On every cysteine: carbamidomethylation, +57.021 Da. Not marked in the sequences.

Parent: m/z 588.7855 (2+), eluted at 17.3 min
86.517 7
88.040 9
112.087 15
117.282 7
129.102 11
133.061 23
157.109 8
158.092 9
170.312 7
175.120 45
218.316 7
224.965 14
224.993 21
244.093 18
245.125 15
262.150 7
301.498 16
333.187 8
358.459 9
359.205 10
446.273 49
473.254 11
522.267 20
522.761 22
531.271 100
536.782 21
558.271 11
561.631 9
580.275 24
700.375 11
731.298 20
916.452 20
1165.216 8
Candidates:
#1 DQSERDLASR (very high, 99%)
Modifications: none
Elemental formula: C45H77N17O20
Calculated mass: 1175.5531 Da
Precursor error: +2.9 ppm
Matched intensity: 69%
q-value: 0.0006
Measured neutral mass: 1175.556 Da
Order taken from the database: S3-E4, R5-D6
Fragment ions: 175.120 -> y(1), 262.150 -> y(2), 333.187 -> y(3), 446.273 -> y(4), 359.205 -> y(6)^2, 531.271 -> y(9)^2, 244.093 -> b(2), 731.298 -> b(6), 157.109 -> y(1)-H2O, 158.092 -> y(1)-NH3, 245.125 -> y(2)-NH3, 700.375 -> y(6)-NH3, 916.452 -> y(8)-NH3, 522.267 -> y(9)-H2O^2, 522.761 -> y(9)-NH3^2, 88.040 -> a(1), 580.275 -> p-NH3^2, 112.087 -> R-NH3 immonium

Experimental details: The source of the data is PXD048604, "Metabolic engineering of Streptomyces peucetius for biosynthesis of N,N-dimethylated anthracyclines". Source species: Streptomyces peucetius subsp. caesius. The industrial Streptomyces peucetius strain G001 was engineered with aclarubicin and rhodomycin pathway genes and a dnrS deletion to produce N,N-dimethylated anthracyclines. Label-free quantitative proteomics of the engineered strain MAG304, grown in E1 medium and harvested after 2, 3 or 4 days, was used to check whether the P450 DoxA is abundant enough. Digestion protease: trypsin. Acquired on Q Exactive HF with HCD.